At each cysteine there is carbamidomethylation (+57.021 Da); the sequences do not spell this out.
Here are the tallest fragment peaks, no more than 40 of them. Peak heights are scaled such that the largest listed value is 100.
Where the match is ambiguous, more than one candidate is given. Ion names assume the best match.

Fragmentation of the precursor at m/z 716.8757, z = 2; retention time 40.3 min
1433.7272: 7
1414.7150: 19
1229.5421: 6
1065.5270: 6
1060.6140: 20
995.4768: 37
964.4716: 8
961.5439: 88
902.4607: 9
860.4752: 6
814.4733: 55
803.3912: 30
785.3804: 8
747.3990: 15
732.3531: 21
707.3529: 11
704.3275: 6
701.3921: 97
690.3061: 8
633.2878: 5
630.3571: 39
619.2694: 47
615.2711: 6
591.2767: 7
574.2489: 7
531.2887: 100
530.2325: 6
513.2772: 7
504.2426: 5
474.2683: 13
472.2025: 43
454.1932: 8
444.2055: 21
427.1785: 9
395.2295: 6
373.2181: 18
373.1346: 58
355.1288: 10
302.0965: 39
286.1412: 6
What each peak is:
mz,ion
373.22,y3+
474.27,y4+
531.29,y5+
630.36,y6+
701.39,y7+
814.47,y8+
961.54,y9+
1060.61,y10+
302.10,b3+
373.13,b4+
472.20,b5+
619.27,b6+
732.35,b7+
803.39,b8+
902.46,b9+
513.28,y5-H2O+
454.19,b5-H2O+
785.38,b8-H2O+
444.21,a5+
591.28,a6+
286.14,internal DAV
Sequences that fit:
1. DADAVFIAVGTPTR	0.99
Molecular formula: C63H101N17O21 | Mass error: +0.7 ppm | Explained intensity: 80% | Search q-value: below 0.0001 | Neutral mass: 1431.737 Da | Residues whose order the peaks leave open: D1-D3, P12-R14

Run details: Sample from Caulobacter vibrioides NA1000. Recorded for this sample: strain: NA1000; medium: PYE. The peptides come from proteins digested with trypsin. MS instrument: timsTOF Pro.